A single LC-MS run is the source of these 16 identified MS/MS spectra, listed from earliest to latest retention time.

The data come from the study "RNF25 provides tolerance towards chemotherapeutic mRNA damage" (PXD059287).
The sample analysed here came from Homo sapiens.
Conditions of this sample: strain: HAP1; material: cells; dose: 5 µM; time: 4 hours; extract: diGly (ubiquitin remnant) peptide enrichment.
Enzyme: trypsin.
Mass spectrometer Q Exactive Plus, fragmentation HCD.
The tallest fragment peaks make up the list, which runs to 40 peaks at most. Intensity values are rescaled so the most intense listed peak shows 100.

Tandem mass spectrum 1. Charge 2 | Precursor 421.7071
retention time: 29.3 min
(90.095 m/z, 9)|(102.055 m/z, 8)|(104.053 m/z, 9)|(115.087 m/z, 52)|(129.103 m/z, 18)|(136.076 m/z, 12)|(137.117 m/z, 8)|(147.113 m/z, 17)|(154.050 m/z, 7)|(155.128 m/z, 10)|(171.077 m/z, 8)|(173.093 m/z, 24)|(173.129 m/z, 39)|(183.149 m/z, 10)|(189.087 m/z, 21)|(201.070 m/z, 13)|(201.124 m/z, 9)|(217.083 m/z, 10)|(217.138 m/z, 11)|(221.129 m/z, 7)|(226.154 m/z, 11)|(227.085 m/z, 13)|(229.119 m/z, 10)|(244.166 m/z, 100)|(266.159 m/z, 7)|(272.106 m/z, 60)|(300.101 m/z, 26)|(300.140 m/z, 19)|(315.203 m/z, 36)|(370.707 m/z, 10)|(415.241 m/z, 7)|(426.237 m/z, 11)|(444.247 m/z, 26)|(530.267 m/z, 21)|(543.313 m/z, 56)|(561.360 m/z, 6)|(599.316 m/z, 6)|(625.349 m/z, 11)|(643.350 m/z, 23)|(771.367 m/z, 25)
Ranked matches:
1) AC[+125.0477]VEAPK (fairly high)
Peak labels:
  102.055 immonium E
  129.103 y1-H2O+
  147.113 y1+
  201.124 int(VE-CO)
  226.154 y2-H2O+
  229.119 int(VE)
  244.166 y2+
  272.106 a2+
  300.101 b2+
  315.203 y3+
  426.237 y4-H2O+
  444.247 y4+
  543.313 y5+
  771.367 y6+

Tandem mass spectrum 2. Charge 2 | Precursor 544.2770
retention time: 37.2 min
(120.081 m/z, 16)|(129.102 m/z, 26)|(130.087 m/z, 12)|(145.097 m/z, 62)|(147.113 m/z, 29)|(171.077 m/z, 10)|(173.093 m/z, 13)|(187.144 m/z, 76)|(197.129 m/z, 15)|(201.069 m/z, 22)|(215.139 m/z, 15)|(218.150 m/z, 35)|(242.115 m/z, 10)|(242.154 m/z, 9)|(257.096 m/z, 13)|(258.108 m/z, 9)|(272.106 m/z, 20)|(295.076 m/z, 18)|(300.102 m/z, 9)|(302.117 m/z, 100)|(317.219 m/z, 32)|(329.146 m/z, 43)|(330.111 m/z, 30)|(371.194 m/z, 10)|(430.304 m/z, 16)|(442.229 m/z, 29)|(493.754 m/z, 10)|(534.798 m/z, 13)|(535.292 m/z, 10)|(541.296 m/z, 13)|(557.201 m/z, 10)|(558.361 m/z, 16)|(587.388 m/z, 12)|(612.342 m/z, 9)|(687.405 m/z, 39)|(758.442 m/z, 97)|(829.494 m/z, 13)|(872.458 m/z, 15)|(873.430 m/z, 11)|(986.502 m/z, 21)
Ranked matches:
1) TC[+125.0477]AEQIVAK (fairly high)
Peak labels:
  129.102 y1-H2O+
  130.087 y1-NH3+
  147.113 y1+
  218.150 y2+
  258.108 int(EQ)
  272.106 int(C[+125.0477]A-CO)
  300.102 int(C[+125.0477]A)
  302.117 a2+
  317.219 y3+
  329.146 int(AEQ)
  330.111 b2+
  371.194 int(EQI)
  430.304 y4+
  442.229 int(AEQI)
  493.754 y8++
  557.201 int(C[+125.0477]AEQ)
  558.361 y5+
  687.405 y6+
  758.442 y7+
  986.502 y8+

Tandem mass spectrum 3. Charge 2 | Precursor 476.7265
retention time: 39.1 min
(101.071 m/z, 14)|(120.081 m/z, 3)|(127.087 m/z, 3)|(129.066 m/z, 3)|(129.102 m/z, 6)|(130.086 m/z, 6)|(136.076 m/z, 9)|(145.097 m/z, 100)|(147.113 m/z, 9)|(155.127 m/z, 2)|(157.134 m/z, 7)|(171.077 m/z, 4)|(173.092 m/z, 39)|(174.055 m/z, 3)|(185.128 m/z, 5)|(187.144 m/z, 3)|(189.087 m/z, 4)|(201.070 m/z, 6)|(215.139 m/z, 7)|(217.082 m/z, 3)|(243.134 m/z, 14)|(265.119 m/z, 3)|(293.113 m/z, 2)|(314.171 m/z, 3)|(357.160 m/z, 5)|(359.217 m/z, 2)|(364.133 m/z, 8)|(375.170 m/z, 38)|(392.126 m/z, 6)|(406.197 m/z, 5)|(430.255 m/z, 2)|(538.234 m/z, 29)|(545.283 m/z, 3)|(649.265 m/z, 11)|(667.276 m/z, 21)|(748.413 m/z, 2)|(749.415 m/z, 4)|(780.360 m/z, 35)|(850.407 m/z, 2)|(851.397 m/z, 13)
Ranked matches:
1) TALEYC[+125.0477]K (fairly high)
Peak labels:
  129.102 y1-H2O+
  130.086 y1-NH3+
  136.076 immonium Y
  145.097 a2+
  147.113 y1+
  157.134 int(AL-CO)
  173.092 b2+
  185.128 int(AL)
  215.139 int(LE-CO)
  243.134 int(LE)
  265.119 int(EY-CO)
  293.113 int(EY)
  314.171 int(ALE)
  357.160 y2-H2O+
  364.133 int(YC[+125.0477]-CO)
  375.170 y2+
  392.126 int(YC[+125.0477])
  406.197 int(LEY)
  538.234 y3+
  649.265 y4-H2O+
  667.276 y4+
  780.360 y5+
  851.397 y6+

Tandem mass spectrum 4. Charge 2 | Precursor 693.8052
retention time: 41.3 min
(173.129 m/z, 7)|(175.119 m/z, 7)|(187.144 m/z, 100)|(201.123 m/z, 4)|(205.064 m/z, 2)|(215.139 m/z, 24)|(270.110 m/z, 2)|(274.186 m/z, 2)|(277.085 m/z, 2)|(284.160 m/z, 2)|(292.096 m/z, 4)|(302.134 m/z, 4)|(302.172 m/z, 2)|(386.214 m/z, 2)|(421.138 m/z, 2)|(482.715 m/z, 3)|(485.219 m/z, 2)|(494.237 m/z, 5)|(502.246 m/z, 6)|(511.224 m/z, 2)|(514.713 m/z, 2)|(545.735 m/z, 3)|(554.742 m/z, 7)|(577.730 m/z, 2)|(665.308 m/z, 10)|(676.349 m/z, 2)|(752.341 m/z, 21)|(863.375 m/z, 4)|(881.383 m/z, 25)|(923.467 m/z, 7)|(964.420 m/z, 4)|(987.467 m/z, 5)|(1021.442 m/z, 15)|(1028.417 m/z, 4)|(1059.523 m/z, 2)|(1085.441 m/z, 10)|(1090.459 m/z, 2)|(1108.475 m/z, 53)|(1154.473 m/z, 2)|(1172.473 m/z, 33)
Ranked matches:
1) TLSGM[+15.9949]ESYC[+125.0477]VR (fairly high)
Peak labels:
  173.129 int(LS-CO)
  175.119 y1+
  187.144 a2+
  201.123 int(LS)
  205.064 int(GM[+15.9949])
  215.139 b2+
  274.186 y2+
  277.085 int(M[+15.9949]E)
  284.160 b3-H2O+
  292.096 int(SGM[+15.9949])
  302.172 b3+
  421.138 int(SGM[+15.9949]E)
  482.715 y7-CH4SO++
  485.219 y3-NH3+
  502.246 y3+
  514.713 y7++
  577.730 y9-H2O++
  665.308 y4+
  752.341 y5+
  863.375 y6-H2O+
  881.383 y6+
  964.420 y7-CH4SO+
  1021.442 y8-CH4SO+
  1028.417 y7+
  1085.441 y8+
  1108.475 y9-CH4SO+
  1172.473 y9+

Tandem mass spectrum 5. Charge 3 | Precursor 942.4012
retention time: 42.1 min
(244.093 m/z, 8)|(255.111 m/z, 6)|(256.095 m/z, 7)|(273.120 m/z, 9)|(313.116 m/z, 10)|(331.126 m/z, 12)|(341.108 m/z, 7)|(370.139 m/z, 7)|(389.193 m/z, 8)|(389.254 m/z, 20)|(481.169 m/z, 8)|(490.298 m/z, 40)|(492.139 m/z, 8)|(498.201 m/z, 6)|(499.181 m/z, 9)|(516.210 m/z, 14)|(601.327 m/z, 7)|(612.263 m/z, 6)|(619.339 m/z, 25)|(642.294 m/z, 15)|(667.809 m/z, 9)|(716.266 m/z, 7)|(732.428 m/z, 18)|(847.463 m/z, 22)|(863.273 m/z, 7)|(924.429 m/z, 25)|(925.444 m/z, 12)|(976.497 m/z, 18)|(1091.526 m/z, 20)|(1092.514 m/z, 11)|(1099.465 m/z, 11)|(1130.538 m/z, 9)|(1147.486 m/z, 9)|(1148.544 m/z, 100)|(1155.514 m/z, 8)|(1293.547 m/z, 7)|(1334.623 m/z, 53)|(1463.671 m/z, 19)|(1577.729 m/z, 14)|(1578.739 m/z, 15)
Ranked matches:
1) NASDGALM(ox)DDNQNEWGDEDLETK(gg)K (high)
Modified residues: oxidation on M8 and a diglycine remnant of ubiquitin on K23; Error: +3.1 ppm; Backbone bonds with an ion: 13 of 23
Peak labels:
  244.093 int(NE)
  255.111 b3-H2O+
  256.095 b3-NH3+
  273.120 b3+
  331.126 int(ASDG)
  370.139 b4-H2O+
  389.254 y2+
  490.298 y3+
  492.139 int(M(ox)DDN)
  498.201 b6-H2O+
  499.181 b6-NH3+
  516.210 b6+
  601.327 y4-H2O+
  612.263 b7-NH3+
  619.339 y4+
  667.809 y10++
  732.428 y5+
  847.463 y6+
  976.497 y7+
  1091.526 y8+
  1130.538 y9-H2O+
  1148.544 y9+
  1155.514 y18++
  1334.623 y10+
  1463.671 y11+
  1577.729 y12+
  1578.739 y12+ M+1

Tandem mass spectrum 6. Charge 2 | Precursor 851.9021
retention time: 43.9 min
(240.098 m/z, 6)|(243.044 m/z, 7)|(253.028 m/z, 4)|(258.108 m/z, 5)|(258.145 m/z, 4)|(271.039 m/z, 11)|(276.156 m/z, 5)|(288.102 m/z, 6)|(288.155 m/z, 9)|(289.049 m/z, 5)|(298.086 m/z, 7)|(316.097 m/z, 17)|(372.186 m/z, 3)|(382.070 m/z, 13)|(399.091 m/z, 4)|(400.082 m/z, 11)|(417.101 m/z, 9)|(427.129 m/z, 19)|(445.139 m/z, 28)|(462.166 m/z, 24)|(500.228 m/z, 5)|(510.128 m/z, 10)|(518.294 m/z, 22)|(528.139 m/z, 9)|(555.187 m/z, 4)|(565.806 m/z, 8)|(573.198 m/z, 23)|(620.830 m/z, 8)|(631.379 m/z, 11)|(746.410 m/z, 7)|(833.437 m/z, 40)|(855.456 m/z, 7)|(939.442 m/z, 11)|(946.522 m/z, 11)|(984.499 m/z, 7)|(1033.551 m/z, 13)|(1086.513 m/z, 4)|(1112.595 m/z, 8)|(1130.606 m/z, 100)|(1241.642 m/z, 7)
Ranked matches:
1) C[+125.0477]SEQPSISDIK[+114.0429]EK (fairly high)
Peak labels:
  240.098 int(EQ-H2O)
  258.108 int(EQ)
  258.145 y2-H2O+
  276.156 y2+
  288.102 a2+
  288.155 int(SIS)
  298.086 b2-H2O+
  316.097 b2+
  372.186 int(K[+114.0429]E)
  427.129 b3-H2O+
  445.139 b3+
  518.294 y3+
  555.187 b4-H2O+
  565.806 y9++
  573.198 b4+
  620.830 y10-H2O++
  631.379 y4+
  746.410 y5+
  833.437 y6+
  946.522 y7+
  1033.551 y8+
  1112.595 y9-H2O+
  1130.606 y9+
  1241.642 y10-NH3+

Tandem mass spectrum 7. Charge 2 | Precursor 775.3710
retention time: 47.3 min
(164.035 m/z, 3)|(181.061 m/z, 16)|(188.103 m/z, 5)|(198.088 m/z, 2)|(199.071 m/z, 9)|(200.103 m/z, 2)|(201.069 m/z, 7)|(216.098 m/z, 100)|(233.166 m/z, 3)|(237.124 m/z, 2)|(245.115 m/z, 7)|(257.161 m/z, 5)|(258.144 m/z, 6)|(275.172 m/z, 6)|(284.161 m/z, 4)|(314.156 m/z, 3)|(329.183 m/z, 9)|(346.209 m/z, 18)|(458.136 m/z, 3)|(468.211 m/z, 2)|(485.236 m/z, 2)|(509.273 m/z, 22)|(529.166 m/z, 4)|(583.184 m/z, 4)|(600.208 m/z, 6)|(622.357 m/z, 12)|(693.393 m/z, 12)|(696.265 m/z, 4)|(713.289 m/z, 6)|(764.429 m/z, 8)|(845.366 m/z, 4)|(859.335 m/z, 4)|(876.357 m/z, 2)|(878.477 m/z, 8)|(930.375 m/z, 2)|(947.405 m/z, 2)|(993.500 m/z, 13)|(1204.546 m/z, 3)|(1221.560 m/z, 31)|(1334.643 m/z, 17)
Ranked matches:
1) SQIC[+125.0477]DNAALYAQK (fairly high)
Peak labels:
  188.103 a2+
  198.088 b2-H2O+
  199.071 b2-NH3+
  200.103 int(AQ)
  216.098 b2+
  257.161 y2-H2O+
  258.144 y2-NH3+
  275.172 y2+
  329.183 b3+
  346.209 y3+
  458.136 int(C[+125.0477]DN)
  509.273 y4+
  622.357 y5+
  693.393 y6+
  764.429 y7+
  878.477 y8+
  993.500 y9+
  1221.560 y10+
  1334.643 y11+

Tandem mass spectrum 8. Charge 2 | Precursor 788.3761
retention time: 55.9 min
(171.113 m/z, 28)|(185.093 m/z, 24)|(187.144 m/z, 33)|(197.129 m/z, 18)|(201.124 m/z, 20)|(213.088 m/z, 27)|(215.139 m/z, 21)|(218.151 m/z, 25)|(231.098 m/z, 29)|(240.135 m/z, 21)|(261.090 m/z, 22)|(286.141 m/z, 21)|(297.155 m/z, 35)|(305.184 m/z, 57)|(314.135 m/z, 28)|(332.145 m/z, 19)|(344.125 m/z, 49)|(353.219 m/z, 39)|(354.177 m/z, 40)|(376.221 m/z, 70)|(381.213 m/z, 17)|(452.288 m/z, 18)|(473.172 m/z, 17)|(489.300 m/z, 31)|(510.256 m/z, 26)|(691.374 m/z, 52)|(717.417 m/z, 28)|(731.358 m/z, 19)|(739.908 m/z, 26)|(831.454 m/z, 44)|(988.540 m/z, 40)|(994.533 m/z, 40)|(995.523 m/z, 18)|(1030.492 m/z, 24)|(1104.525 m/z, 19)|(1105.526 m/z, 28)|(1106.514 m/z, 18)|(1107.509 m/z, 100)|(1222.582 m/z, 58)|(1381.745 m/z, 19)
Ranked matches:
1) [-17.0265]-QK[+114.0429]C[+125.0477]YNDLLASAK (fairly high)
Peak labels:
  201.124 y2-NH3+
  218.151 y2+
  305.184 y3+
  354.177 b2+
  376.221 y4+
  489.300 y5+
  717.417 y7+
  831.454 y8+
  994.533 y9+
  1222.582 y10+

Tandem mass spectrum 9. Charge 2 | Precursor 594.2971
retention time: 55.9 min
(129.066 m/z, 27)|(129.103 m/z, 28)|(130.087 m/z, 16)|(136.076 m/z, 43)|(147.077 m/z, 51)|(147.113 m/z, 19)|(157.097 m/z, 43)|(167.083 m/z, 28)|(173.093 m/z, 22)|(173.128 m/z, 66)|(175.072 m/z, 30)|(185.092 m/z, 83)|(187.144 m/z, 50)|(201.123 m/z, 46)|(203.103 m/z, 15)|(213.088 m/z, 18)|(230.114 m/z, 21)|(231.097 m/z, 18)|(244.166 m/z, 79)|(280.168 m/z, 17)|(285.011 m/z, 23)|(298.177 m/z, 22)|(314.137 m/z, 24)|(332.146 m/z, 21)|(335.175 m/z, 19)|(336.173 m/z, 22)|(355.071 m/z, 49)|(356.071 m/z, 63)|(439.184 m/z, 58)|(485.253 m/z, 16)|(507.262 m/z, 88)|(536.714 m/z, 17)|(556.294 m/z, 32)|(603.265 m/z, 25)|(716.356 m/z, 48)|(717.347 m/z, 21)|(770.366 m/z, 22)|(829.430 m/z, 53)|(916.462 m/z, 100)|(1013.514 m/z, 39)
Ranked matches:
1) SSPSIIC[+125.0477]MPK (fairly high)
Peak labels:
  129.103 y1-H2O+
  130.087 y1-NH3+
  147.077 a2+
  147.113 y1+
  175.072 b2+
  244.166 y2+
  280.168 int(PSI-H2O)
  298.177 int(PSI)
  507.262 y8++
  603.265 y4+
  716.356 y5+
  829.430 y6+
  916.462 y7+
  1013.514 y8+

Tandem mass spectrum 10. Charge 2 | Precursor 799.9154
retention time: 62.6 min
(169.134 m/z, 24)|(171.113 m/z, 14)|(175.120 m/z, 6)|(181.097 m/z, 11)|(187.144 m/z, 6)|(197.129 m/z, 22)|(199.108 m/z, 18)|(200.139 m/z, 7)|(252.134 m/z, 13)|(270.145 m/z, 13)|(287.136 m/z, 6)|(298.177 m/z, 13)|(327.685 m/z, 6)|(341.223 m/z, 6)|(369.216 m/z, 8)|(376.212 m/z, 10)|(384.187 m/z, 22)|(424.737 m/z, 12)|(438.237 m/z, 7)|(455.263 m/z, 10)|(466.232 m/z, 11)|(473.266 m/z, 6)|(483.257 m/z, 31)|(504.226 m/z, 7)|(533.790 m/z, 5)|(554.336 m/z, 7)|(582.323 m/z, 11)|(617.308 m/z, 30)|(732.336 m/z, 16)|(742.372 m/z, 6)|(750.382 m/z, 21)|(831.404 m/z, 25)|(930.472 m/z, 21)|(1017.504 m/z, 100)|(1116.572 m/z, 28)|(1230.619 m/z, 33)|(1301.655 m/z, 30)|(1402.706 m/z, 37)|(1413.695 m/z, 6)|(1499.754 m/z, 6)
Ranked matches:
1) VPTANVSVVDLTC[+125.0477]R (fairly high)
Peak labels:
  169.134 a2+
  171.113 int(PT-CO)
  175.120 y1+
  181.097 int(PT-H2O)
  197.129 b2+
  199.108 int(PT)
  252.134 int(PTA-H2O)
  270.145 int(PTA)
  287.136 int(TAN)
  298.177 b3+
  369.216 b4+
  384.187 int(PTAN)
  455.263 a5+
  466.232 b5-NH3+
  483.257 b5+
  504.226 y3+
  582.323 b6+
  617.308 y4+
  732.336 y5+
  750.382 y13++
  831.404 y6+
  930.472 y7+
  1017.504 y8+
  1116.572 y9+
  1230.619 y10+
  1301.655 y11+
  1402.706 y12+
  1499.754 y13+

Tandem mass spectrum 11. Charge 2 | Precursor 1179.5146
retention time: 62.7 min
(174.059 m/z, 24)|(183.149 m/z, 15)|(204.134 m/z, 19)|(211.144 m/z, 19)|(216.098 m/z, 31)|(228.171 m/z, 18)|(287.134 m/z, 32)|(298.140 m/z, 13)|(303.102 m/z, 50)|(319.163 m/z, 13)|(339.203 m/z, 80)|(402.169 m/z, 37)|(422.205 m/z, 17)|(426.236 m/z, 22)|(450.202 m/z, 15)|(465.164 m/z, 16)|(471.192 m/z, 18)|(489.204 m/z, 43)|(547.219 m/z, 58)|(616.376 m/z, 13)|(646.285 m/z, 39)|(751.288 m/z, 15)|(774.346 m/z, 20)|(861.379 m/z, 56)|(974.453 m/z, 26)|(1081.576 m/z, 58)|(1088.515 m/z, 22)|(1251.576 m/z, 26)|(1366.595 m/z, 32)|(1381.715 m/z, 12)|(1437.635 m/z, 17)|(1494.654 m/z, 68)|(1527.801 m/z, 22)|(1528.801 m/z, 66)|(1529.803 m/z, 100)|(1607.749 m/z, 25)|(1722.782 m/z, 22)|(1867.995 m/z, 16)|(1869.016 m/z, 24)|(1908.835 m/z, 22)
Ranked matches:
1) TGGAYGEDLGADYNLSQVC[+125.0477]DGK (fairly high)
Peak labels:
  204.134 y2+
  216.098 b3+
  287.134 b4+
  319.163 y3+
  422.205 a5+
  450.202 b5+
  465.164 int(YGED)
  489.204 b6-H2O+
  547.219 y4+
  646.285 y5+
  751.288 b8+
  774.346 y6+
  861.379 y7+
  974.453 y8+
  1088.515 y9+
  1251.576 y10+
  1366.595 y11+
  1437.635 y12+
  1494.654 y13+
  1607.749 y14+
  1722.782 y15+
  1908.835 y17+

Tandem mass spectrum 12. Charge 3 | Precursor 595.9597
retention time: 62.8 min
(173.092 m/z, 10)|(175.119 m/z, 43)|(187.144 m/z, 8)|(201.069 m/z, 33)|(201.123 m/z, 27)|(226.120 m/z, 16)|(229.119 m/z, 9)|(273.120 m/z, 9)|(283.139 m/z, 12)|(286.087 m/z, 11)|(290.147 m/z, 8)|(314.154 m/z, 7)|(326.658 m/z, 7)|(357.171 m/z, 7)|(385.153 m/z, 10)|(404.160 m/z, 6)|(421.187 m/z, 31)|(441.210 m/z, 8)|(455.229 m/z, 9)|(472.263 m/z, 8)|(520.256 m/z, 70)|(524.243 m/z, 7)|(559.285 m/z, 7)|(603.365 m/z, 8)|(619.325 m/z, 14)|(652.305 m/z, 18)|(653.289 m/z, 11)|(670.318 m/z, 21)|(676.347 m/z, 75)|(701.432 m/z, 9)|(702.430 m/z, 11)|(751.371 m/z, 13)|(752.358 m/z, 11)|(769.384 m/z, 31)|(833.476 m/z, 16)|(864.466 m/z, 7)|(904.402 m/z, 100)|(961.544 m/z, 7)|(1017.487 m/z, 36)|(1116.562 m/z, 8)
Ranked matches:
1) TAGPQSQVLC[+125.0477]GVVMDR (fairly high)
Peak labels:
  173.092 b2+
  175.119 y1+
  226.120 int(PQ)
  273.120 y2-NH3+
  283.139 int(GPQ)
  286.087 int(C[+125.0477]G)
  290.147 y2+
  385.153 int(C[+125.0477]GV)
  404.160 y3-NH3+
  421.187 y3+
  441.210 int(PQSQ)
  455.229 b5+
  520.256 y4+
  524.243 b6-H2O+
  619.325 y5+
  652.305 b7-H2O+
  653.289 b7-NH3+
  670.318 b7+
  676.347 y6+
  751.371 b8-H2O+
  752.358 b8-NH3+
  769.384 b8+
  864.466 b9-H2O+
  904.402 y7+
  1017.487 y8+
  1116.562 y9+

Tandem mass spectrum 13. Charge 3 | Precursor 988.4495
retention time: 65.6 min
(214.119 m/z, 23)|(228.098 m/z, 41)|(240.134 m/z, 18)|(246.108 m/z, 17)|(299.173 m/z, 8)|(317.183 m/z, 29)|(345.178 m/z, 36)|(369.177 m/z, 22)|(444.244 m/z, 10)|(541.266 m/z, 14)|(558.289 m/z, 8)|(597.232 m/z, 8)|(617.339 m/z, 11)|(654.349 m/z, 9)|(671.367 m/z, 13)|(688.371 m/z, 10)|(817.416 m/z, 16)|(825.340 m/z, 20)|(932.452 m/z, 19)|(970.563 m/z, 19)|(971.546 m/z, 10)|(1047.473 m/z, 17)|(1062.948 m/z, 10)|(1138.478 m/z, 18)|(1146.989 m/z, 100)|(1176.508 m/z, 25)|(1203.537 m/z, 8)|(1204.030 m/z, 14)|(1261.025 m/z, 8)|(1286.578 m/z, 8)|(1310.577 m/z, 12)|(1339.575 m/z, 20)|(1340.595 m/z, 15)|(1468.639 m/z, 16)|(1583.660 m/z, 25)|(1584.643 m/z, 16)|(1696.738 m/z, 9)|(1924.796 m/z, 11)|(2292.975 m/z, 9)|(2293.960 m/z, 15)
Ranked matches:
1) STGVVNIPAAEC[+125.0477]LDEYEDDEAGQKER (fairly high)
Peak labels:
  214.119 int(VN)
  228.098 b3-H2O+
  240.134 int(PAA)
  246.108 b3+
  317.183 a4+
  345.178 b4+
  369.177 int(PAAE)
  444.244 b5+
  541.266 b6-NH3+
  558.289 b6+
  597.232 int(PAAEC[+125.0477])
  617.339 y5+
  654.349 b7-NH3+
  671.367 b7+
  688.371 y6+
  817.416 y7+
  932.452 y8+
  1047.473 y9+
  1062.948 y17++
  1138.478 y19-NH3++
  1146.989 y19++
  1176.508 y10+
  1203.537 y20++
  1204.030 y20++ M+1
  1339.575 y11+
  1468.639 y12+
  1583.660 y13+
  1696.738 y14+
  1924.796 y15+
  2292.975 y19+
  2293.960 y19+ M+1

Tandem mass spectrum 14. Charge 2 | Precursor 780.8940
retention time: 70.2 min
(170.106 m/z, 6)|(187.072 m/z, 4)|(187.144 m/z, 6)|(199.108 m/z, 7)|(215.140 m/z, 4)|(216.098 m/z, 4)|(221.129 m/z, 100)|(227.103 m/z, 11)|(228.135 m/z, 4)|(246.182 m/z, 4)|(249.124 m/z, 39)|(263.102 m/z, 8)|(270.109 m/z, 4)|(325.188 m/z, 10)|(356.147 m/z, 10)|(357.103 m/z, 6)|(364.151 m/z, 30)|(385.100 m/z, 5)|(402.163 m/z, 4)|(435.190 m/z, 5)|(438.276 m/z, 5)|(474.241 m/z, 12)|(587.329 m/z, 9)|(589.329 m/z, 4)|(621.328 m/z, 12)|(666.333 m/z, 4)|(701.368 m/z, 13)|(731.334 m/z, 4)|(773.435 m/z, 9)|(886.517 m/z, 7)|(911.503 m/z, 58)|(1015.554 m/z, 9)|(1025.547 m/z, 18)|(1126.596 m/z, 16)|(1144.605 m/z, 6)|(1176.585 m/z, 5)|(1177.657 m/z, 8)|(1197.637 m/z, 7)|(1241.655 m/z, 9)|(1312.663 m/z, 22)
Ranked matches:
1) TFDATNPLNLC[+125.0477]VK (fairly high)
Peak labels:
  187.072 int(DA)
  216.098 int(TN)
  221.129 a2+
  228.135 int(LN)
  246.182 y2+
  249.124 b2+
  263.102 int(FD)
  325.188 int(NPL)
  364.151 b3+
  402.163 int(DATN)
  435.190 b4+
  438.276 int(PLNL)
  474.241 y3+
  587.329 y4+
  666.333 int(PLNLC[+125.0477])
  701.368 y5+
  911.503 y7+
  1025.547 y8+
  1126.596 y9+
  1197.637 y10+
  1312.663 y11+

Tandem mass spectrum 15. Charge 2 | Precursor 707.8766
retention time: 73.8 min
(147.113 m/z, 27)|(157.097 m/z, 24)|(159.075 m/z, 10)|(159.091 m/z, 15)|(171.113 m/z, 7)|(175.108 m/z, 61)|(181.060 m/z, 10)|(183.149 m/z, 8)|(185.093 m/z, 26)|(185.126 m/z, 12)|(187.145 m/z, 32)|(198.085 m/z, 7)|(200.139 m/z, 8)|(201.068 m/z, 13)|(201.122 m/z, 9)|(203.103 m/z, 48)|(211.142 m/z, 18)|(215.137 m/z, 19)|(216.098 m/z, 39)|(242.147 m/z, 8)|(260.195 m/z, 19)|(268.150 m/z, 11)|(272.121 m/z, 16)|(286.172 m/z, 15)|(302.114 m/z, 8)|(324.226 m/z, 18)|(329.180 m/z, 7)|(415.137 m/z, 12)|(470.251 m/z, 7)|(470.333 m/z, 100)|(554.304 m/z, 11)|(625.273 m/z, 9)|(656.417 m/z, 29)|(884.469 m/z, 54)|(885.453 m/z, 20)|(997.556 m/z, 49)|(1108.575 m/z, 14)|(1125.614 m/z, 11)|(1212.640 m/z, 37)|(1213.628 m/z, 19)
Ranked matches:
1) TTSQLC[+125.0477]WPLLK (fairly high)
Peak labels:
  147.113 y1+
  159.091 immonium W
  175.108 a2+
  183.149 int(PL-CO)
  185.093 b2-H2O+
  198.085 int(SQ-H2O)
  203.103 b2+
  211.142 int(PL)
  216.098 int(SQ)
  260.195 y2+
  272.121 b3-H2O+
  329.180 int(SQL)
  470.333 y4+
  656.417 y5+
  884.469 y6+
  997.556 y7+
  1125.614 y8+
  1212.640 y9+

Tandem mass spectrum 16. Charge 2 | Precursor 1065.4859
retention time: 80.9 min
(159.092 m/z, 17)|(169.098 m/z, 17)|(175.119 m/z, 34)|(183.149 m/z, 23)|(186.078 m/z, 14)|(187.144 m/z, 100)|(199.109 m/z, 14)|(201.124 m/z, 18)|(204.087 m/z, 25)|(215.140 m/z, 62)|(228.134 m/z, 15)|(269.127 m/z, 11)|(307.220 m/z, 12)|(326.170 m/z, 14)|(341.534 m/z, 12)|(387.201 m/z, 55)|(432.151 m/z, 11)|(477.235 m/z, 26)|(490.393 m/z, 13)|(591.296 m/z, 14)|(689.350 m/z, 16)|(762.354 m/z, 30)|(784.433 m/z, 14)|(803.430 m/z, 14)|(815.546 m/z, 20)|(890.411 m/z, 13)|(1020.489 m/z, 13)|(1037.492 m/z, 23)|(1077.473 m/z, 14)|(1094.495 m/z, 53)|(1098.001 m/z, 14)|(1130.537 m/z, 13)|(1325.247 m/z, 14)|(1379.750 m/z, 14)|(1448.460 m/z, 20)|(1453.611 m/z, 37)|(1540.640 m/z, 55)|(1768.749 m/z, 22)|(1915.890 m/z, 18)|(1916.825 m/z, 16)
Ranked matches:
1) TIFDLSC[+125.0477]MGFQGNGFPDR (fairly high)
Peak labels:
  175.119 y1+
  187.144 a2+
  201.124 int(LS)
  215.140 b2+
  387.201 y3+
  477.235 b4+
  591.296 y5+
  762.354 y7+
  890.411 y8+
  1037.492 y9+
  1077.473 y10-NH3+
  1094.495 y10+
  1453.611 y12+
  1540.640 y13+
  1768.749 y15+